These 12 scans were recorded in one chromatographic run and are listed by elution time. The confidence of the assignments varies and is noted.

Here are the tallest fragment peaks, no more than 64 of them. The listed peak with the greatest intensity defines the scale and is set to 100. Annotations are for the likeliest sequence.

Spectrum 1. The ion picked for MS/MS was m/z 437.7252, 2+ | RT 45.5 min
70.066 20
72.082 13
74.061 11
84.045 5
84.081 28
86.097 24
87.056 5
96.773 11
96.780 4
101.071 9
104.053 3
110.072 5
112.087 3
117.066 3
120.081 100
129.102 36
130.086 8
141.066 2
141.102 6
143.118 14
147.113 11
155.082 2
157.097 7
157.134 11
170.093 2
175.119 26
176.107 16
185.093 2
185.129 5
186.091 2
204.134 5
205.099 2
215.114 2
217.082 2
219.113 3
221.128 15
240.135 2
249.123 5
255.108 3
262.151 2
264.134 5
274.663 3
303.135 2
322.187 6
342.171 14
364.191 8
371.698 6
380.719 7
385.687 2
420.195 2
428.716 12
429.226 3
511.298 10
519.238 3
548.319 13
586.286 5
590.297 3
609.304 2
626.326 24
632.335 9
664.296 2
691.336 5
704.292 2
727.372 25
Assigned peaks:
147.11  y1 +K
204.13  y2 +G
511.30  y4 +LH[Carbamidomethyl]
626.33  y5 +D
727.37  y6 +T
364.19  y6^2+
249.12  b2 +FT
129.10  y1-18
130.09  y1-17
609.30  y5-17
221.13  a2
428.72  p-18^2+
217.08  TD internal
74.06  T immonium
84.08  K-17 immonium
86.10  L/I immonium
110.07  H immonium
120.08  F immonium
Best candidate: FTDLH[Carbamidomethyl]GK
Chance of being right: 0.70

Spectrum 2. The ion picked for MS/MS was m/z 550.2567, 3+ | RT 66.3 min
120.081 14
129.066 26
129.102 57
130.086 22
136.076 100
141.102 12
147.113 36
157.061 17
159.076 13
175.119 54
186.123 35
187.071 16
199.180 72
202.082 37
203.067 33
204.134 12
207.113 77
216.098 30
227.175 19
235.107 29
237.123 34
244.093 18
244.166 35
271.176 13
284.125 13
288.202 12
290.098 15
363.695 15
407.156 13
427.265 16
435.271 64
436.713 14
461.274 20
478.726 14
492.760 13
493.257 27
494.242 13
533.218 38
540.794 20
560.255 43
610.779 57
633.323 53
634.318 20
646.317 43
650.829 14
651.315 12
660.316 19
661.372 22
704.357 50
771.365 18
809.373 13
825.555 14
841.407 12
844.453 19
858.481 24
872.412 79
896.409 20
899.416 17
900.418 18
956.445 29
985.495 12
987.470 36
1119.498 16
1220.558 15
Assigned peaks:
147.11  y1 +K
204.13  y2 +G
363.70  y6^2+
841.41  y7 +D
956.45  y8 +D
478.73  y8^2+
1119.50  y9 +Y
560.26  y9^2+
1220.56  y10 +T
610.78  y10^2+
660.32  y11^2+ +V
129.07  b2 +GA
216.10  b3 +S
129.10  y1-18
130.09  y1-17
186.12  y2-18
651.32  y11-18^2+
136.08  Y immonium
Best candidate: GASNVTYDDIH[Carbamidomethyl]NTGK
Chance of being right: 0.60
Competing matches: GASNVTYDD[Carbamidomethyl]IHNTGK (prob. 0.10)
Too few site-determining ions to place the modification firmly.

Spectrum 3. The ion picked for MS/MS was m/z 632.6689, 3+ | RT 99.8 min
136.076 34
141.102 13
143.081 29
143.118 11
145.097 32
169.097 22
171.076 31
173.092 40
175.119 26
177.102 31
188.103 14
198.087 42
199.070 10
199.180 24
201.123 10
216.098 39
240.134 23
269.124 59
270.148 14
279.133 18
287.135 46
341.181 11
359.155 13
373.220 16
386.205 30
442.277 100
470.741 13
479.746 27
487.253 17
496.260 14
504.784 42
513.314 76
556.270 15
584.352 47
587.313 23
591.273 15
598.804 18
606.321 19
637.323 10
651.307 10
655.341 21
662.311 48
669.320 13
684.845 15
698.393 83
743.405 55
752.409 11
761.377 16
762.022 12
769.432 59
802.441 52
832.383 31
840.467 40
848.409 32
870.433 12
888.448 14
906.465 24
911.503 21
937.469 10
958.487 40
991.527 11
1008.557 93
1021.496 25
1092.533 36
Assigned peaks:
175.12  y1 +R
442.28  y4 +PVA
513.31  y5 +A
584.35  y6 +A
698.39  y7 +N
769.43  y8 +A
840.47  y9 +A
911.50  y10 +A
1008.56  y11 +P
504.78  y11^2+
216.10  b2 +[Carbamidomethyl]-GT
287.14  b3 +A
386.21  b4 +V
487.25  b5 +T
888.45  b9
752.41  y8-17
991.53  y11-17
198.09  b2-18
269.12  b3-18
556.27  b6-18
655.34  b7-18
870.43  b9-18
188.10  a2
141.10  PA-28 internal
143.08  AA internal
145.10  TA-28 internal
169.10  PA internal
173.09  TA internal
201.12  VT internal
240.13  PAA internal
341.18  TPAA internal
Best candidate: [Carbamidomethyl]-GTAVTSVNTPAAANAAPVAR
Chance of being right: 0.70

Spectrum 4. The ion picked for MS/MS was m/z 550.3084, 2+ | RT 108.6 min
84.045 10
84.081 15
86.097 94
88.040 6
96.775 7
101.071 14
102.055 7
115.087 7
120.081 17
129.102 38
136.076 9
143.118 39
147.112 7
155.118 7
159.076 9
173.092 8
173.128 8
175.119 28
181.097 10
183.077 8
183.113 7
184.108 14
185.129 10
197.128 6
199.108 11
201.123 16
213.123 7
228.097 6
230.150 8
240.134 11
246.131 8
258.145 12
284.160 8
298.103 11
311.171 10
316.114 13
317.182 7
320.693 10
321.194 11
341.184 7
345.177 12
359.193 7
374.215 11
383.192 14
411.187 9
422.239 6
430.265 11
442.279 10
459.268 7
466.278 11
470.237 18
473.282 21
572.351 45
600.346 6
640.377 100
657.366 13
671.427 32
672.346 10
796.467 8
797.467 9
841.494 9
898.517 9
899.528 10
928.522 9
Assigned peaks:
175.12  y1 +R
374.22  y4 +AAG
473.28  y5 +V
572.35  y6 +V
899.53  y9 +DIV
316.11  b3 +EAD
183.08  b2-18
298.10  b3-18
411.19  b4-18
102.06  a1
173.09  a2
84.05  E-18 immonium
86.10  L/I immonium
88.04  D immonium
Best candidate: EADIVVVAAGR
Chance of being right: 0.99

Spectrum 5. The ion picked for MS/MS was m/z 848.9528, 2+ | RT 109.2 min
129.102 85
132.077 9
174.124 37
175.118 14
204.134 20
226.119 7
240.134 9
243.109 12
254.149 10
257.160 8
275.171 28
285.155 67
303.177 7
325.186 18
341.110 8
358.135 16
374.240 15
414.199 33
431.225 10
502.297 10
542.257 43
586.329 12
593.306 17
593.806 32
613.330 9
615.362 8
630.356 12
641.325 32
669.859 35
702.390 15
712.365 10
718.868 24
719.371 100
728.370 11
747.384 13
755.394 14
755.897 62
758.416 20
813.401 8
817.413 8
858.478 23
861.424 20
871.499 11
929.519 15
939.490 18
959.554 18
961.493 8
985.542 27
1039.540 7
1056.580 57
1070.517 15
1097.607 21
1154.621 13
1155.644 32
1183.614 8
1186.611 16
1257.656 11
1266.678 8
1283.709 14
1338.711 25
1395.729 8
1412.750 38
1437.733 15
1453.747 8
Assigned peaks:
204.13  y2 +GK
275.17  y3 +A
374.24  y4 +V
502.30  y5 +Q
630.36  y6 +Q
758.42  y7 +Q
871.50  y8 +I
985.54  y9 +N
1056.58  y10 +A
1155.64  y11 +V
1283.71  y12 +Q
1412.75  y13 +E
285.16  b2 +[Carbamidomethyl]-VQ
414.20  b3 +E
542.26  b4 +Q
641.33  b5 +V
712.37  b6 +A
939.49  b8 +NI
613.33  y6-17
1266.68  y12-17
1395.73  y13-17
129.10  a1
257.16  a2
Best candidate: [Carbamidomethyl]-VQEQVANIQQQVAGK
Chance of being right: 0.70

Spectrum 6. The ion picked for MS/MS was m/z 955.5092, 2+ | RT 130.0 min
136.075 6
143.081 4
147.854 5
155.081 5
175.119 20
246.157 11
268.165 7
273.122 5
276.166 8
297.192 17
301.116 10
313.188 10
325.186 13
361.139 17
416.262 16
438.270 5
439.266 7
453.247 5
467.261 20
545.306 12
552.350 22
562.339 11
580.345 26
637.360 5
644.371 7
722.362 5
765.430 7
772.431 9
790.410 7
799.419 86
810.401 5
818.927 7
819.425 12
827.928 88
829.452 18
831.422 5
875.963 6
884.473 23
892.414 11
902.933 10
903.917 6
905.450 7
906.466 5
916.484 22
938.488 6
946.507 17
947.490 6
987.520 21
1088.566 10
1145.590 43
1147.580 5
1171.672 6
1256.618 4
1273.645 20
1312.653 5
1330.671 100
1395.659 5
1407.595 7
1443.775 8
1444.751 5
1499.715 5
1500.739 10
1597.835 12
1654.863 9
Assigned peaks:
175.12  y1 +R
246.16  y2 +A
416.26  y4 +GI
545.31  y5 +E
644.37  y6 +V
772.43  y8 +GA
829.45  y9 +G
916.48  y10 +S
987.52  y11 +A
1088.57  y12 +T
1145.59  y13 +G
1273.65  y14 +Q
1330.67  y15 +G
1597.84  y18 +PGI
799.42  y18^2+
1654.86  y19 +G
827.93  y19^2+
884.47  y20^2+ +I
143.08  b2 +AA
313.19  b4 +IG
467.26  b6 +PG
580.35  b7 +I
637.36  b8 +G
765.43  b9 +Q
1256.62  y14-17
1312.65  y15-18
790.41  y18-18^2+
818.93  y19-18^2+
875.96  y20-17^2+
562.34  b7-18
906.47  b11-17
439.27  a6
552.35  a7
946.51  p-18^2+
155.08  GP internal
268.17  IGP internal
325.19  IGPG internal
453.25  PGIGQ internal
819.43  y19-18^2+ 13C
Best candidate: AAIGPGIGQGTASGGAVEGIAR
Chance of being right: 0.99

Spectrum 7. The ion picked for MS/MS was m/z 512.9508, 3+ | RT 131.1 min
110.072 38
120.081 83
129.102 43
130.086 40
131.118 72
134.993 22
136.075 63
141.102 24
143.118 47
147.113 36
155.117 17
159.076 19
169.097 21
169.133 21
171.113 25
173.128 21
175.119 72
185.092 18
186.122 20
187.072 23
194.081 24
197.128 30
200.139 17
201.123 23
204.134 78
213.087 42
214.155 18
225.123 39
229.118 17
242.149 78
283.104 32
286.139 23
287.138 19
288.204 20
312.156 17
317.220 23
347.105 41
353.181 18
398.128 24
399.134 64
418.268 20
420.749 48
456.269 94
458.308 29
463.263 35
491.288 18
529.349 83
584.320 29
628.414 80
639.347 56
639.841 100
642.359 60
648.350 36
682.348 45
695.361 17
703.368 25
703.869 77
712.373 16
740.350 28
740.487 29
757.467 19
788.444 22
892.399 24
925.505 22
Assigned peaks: none
Best candidate: not identified

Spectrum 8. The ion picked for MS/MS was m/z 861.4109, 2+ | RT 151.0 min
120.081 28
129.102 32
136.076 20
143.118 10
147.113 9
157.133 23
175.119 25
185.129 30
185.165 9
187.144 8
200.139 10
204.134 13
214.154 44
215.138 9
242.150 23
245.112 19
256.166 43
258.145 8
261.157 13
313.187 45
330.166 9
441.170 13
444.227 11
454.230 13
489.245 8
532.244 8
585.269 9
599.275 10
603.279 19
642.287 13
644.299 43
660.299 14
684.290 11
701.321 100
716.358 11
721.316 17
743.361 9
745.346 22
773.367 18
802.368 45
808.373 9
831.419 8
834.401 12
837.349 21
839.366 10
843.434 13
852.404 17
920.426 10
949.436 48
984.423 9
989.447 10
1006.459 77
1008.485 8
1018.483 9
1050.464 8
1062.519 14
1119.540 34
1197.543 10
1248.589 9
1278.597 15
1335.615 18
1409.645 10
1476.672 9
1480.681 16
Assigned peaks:
147.11  y1 +K
204.13  y2 +G
701.32  y6
802.37  y7 +T
949.44  y8 +F
1006.46  y9 +G
1119.54  y10 +L
1248.59  y11 +E
1335.62  y12 +S
185.13  b2 +AI
256.17  b3 +A
603.28  b6 +MSE
716.36  b7 +L
129.10  y1-18
684.29  y6-17
585.27  b6-18
157.13  a2
852.40  p-18^2+
330.17  SEL internal
120.08  F immonium
Best candidate: AIAMSELGFTPNND[Carbamidomethyl]GK
Chance of being right: 0.60
Competing matches: [Carbamidomethyl]-AIAMSELGFTPNNDGK (prob. 0.10)
Too few site-determining ions to place the modification firmly.

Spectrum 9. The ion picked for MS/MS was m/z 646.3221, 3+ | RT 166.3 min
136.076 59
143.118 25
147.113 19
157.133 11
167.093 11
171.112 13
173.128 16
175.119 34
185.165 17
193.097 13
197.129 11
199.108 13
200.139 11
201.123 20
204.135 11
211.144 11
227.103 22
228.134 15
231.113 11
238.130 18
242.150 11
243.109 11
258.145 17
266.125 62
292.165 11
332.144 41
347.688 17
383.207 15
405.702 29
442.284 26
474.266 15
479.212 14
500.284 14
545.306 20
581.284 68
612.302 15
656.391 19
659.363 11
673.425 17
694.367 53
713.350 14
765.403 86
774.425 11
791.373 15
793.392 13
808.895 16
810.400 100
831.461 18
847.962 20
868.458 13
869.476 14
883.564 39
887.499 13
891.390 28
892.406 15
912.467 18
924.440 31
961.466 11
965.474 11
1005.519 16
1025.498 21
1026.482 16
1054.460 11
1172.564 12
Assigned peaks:
147.11  y1 +K
199.11  y3^2+ +SY
612.30  y5 +TN
713.35  y6 +T
810.40  y7 +P
405.70  y7^2+
924.44  y8 +N
1025.50  y9 +T
1172.56  y10 +F
266.13  b2 +H[Carbamidomethyl]A
581.28  b5 +PAF
694.37  b6 +L
347.69  b6^2+
765.40  b7 +A
383.21  b7^2+
912.47  b8 +F
292.17  y2-18
167.09  a1
238.13  a2
500.28  PAFLA internal
136.08  Y immonium
Best candidate: H[Carbamidomethyl]APAFLAFTNPTTNSYK
Chance of being right: 0.45
Competing matches: [Carbamidomethyl]-HAPAFLAFTNPTTNSYK (prob. 0.25)
Too few site-determining ions to place the modification firmly.

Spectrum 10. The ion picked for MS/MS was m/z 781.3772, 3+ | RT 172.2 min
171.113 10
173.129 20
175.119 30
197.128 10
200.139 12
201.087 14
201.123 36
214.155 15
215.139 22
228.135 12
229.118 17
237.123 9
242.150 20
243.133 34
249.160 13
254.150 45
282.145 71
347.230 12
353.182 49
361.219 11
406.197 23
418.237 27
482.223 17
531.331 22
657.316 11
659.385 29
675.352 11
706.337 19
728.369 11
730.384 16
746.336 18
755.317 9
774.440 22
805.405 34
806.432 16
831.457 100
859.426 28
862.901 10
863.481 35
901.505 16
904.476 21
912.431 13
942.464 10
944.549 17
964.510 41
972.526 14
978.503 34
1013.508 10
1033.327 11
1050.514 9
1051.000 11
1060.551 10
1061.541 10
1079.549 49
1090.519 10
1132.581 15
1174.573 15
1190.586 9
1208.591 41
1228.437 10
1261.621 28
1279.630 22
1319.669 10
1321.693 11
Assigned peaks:
964.51  y8
862.90  y15^2+
912.43  y16^2+ +V
1050.51  y18^2+ +YI
243.13  b2 +IE
406.20  b3 +Y
1132.58  y9-18
215.14  a2
Best candidate: IEYIVEDGASDWPTFAEK[Carbamidomethyl]SK
Chance of being right: 0.20
Competing matches: IEYIVEDGASDWPTFAE[Carbamidomethyl]KSK (prob. 0.15)
Too few site-determining ions to place the modification firmly.

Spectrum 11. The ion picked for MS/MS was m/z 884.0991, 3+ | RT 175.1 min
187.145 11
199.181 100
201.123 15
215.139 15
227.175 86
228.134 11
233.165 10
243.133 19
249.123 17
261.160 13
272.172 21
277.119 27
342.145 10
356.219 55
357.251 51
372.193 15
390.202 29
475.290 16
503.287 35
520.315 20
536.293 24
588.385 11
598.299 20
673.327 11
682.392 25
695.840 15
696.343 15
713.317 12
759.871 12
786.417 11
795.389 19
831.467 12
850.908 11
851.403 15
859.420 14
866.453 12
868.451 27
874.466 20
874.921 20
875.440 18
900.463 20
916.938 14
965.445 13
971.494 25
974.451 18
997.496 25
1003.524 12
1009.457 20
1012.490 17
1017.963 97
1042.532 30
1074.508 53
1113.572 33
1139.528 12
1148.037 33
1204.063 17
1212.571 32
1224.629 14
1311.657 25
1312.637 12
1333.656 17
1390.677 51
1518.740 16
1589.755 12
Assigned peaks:
357.25  y3 +PLK
520.32  y4 +Y
786.42  y6 +HE
900.46  y7 +N
971.49  y8 +A
1042.53  y9 +A
1113.57  y10 +A
1333.66  y12 +GY
1390.68  y13 +G
695.84  y13^2+
1518.74  y14 +Q
759.87  y14^2+
1589.76  y15 +A
795.39  y15^2+
859.42  y16^2+ +Q
916.94  y17^2+ +D
974.45  y18^2+ +S[Formyl]
1017.96  y19^2+ +S
1074.51  y20^2+ +L
1148.04  y21^2+ +F
1212.57  y22^2+ +E
227.18  b2 +LL
356.22  b3 +E
503.29  b4 +F
850.91  y16-17^2+
965.45  y18-18^2+
1009.46  y19-17^2+
1139.53  y21-17^2+
199.18  a2
475.29  a4
201.12  LS internal
215.14  LE-28 internal
233.17  FL-28 internal
243.13  LE internal
249.12  EF-28 internal
261.16  FL internal
277.12  EF internal
372.19  LEF-18 internal
390.20  LEF internal
696.34  y13^2+ 13C
851.40  y16-17^2+ 13C
Best candidate: LLEFLSS[Formyl]DQAQGGYAAANHEYPLK
Chance of being right: 0.80
Competing matches: LLEFLS[Formyl]SDQAQGGYAAANHEYPLK (prob. 0.10)
Too few site-determining ions to place the modification firmly.

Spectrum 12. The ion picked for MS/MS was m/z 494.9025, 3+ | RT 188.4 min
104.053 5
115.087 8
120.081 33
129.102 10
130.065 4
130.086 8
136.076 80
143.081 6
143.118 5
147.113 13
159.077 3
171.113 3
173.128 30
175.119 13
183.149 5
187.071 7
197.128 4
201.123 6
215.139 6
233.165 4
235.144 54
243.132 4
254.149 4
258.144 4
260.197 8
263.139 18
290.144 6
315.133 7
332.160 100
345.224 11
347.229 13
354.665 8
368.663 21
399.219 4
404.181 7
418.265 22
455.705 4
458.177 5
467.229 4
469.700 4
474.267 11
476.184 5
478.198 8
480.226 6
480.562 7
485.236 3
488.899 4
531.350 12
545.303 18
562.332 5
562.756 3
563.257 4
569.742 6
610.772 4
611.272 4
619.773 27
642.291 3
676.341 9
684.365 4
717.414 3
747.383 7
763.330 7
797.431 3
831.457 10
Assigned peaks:
175.12  y1 +R
345.22  y3 +AV
474.27  y4 +E
545.30  y5 +A
676.34  y6 +M
747.38  y7 +A
562.76  y10^2+ +PLE[Cation:Ca]
201.12  b2 +SL
258.14  b3 +G
173.13  a2
488.90  p-18^3+
104.05  M immonium
563.26  y10^2+ 13C
Best candidate: SLGTPLEAMAEAVR + a calcium ion in place of two protons (+37.947 Da) (site open)
Chance of being right: 0.75

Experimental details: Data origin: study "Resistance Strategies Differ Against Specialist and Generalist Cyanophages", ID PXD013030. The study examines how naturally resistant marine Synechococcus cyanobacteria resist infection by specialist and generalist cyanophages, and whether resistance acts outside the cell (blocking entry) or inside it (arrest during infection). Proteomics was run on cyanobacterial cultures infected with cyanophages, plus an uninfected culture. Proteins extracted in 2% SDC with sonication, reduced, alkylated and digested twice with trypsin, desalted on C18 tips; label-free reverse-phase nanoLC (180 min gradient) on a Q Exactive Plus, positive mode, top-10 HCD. Sample conditions: organism: Synechococcus; treatment: cyanophage infection. The protein sample was treated with trypsin for digestion. Fragmentation type: HCD.